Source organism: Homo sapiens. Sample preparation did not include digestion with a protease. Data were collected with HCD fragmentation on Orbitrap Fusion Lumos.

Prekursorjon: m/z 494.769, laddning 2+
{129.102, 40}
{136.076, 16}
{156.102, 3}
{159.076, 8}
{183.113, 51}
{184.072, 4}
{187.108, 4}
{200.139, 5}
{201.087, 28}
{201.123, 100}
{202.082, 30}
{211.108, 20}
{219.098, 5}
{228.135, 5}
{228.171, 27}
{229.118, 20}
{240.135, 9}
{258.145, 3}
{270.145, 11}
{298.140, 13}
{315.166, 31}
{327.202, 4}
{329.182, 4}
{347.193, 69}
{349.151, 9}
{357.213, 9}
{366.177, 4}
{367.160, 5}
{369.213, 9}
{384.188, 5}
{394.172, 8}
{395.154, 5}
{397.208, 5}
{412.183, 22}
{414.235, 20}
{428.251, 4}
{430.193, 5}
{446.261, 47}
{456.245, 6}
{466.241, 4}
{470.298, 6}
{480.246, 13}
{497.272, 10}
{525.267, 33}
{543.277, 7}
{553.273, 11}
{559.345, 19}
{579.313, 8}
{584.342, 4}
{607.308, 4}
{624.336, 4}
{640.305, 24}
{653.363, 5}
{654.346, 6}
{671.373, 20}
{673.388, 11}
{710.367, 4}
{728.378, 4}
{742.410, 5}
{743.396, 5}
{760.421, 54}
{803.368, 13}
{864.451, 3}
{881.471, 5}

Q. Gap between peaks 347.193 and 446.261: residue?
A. It works out to 99.068, which fits valine (V) (residue mass 99.068).

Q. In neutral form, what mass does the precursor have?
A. In daltons, 987.523, from (m/z − 1.00728) × 2.

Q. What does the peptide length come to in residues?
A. It contains 9 residues.

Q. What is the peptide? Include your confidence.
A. EVSNIVKEA (prob. 99%)

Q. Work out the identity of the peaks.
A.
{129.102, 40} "none"
{136.076, 16} "none"
{156.102, 3} "none"
{159.076, 8} "none"
{183.113, 51} "none"
{184.072, 4} "int. SN-H2O"
{187.108, 4} "int. VS"
{200.139, 5} "int. NI-CO"
{201.087, 28} "y2-H2O"
{201.123, 100} "a2"
{202.082, 30} "int. SN"
{211.108, 20} "b2-H2O"
{219.098, 5} "y2"
{228.135, 5} "int. NI"
{228.171, 27} "int. VK"
{229.118, 20} "b2"
{240.135, 9} "int. KE-H2O"
{258.145, 3} "int. KE"
{270.145, 11} "none"
{298.140, 13} "b3-H2O"
{315.166, 31} "int. SNI"
{327.202, 4} "int. NIV"
{329.182, 4} "y3-H2O"
{347.193, 69} "y3"
{349.151, 9} "none"
{357.213, 9} "int. VKE"
{366.177, 4} "none"
{367.160, 5} "none"
{369.213, 9} "none"
{384.188, 5} "none"
{394.172, 8} "none"
{395.154, 5} "none"
{397.208, 5} "none"
{412.183, 22} "b4-H2O"
{414.235, 20} "int. VSNI"
{428.251, 4} "y4-H2O"
{430.193, 5} "b4"
{446.261, 47} "y4"
{456.245, 6} "none"
{466.241, 4} "none"
{470.298, 6} "int. IVKE"
{480.246, 13} "none"
{497.272, 10} "none"
{525.267, 33} "b5-H2O"
{543.277, 7} "b5"
{553.273, 11} "none"
{559.345, 19} "y5"
{579.313, 8} "none"
{584.342, 4} "none"
{607.308, 4} "none"
{624.336, 4} "b6-H2O"
{640.305, 24} "none"
{653.363, 5} "none"
{654.346, 6} "none"
{671.373, 20} "none"
{673.388, 11} "y6"
{710.367, 4} "none"
{728.378, 4} "none"
{742.410, 5} "y7-H2O"
{743.396, 5} "y7-NH3"
{760.421, 54} "y7"
{803.368, 13} "none"
{864.451, 3} "none"
{881.471, 5} "b8-H2O"
Further peaks fit a co-eluting peptide: DAYSSFGSR (2+, m/z 495.22): 466.241 is y4 | 553.273 is y5 | 640.305 is y6 | 803.368 is y7